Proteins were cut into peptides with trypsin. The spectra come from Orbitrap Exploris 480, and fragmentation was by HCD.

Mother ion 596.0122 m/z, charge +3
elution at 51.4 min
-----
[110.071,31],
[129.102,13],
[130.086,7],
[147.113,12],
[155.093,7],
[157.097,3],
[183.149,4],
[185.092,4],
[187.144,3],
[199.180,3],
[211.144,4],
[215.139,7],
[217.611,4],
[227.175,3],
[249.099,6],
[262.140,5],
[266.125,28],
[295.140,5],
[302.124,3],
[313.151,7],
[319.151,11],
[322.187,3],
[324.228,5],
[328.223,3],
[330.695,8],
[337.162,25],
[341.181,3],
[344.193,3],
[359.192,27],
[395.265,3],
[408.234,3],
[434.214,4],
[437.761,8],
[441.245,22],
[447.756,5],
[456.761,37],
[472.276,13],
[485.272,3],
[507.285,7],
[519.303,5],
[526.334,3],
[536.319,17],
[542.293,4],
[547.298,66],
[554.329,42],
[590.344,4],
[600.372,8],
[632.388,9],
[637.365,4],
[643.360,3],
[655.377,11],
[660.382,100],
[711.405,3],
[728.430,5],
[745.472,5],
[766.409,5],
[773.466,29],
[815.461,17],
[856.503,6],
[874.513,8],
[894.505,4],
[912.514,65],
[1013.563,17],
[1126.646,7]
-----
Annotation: 147.113 y1, 262.140 y2, 359.192 y3, 472.276 y4, 600.372 y5, 728.430 y6, 815.461 y7, 408.234 y7^2+, 912.514 y8, 456.761 y8^2+, 1013.563 y9, 507.285 y9^2+, 1126.646 y10, 266.125 b2, 337.162 b3, 434.214 b4, 217.611 b4^2+, 547.298 b5, 660.382 b6, 330.695 b6^2+, 773.466 b7, 874.513 b8, 437.761 b8^2+, 129.102 y1-H2O, 130.086 y1-NH3, 341.181 y3-H2O, 711.405 y6-NH3, 894.505 y8-H2O, 447.756 y8-H2O^2+, 249.099 b2-NH3, 319.151 b3-H2O, 643.360 b6-NH3, 856.503 b8-H2O, 519.303 a5, 632.388 a6, 745.472 a7, 157.097 internal-PS-CO, 183.149 internal-PI-CO, 185.092 internal-PS, 187.144 internal-LT-CO, 199.180 internal-IL-CO, 211.144 internal-PI, 215.139 internal-LT, 227.175 internal-IL, 295.140 internal-PSQ-H2O, 313.151 internal-PSQ, 324.228 internal-PIL, 328.223 internal-LLT, 344.193 internal-SQK, 395.265 internal-APIL, 441.245 internal-PSQK, 554.329 internal-PSQKL, 110.071 immonium H
Peptide candidates:
#1 HQAPILLTPSQKLPDK 0.99
Modified residues: none
Elemental formula: C81H136N22O23
Calculated monoisotopic mass: 1785.0149 Da
Intensity explained: 92%
Backbone bonds with an ion: 14 of 15
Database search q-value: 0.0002
Observed mass: 1785.015 Da
Order not fixed by the main ion series: H1-Q2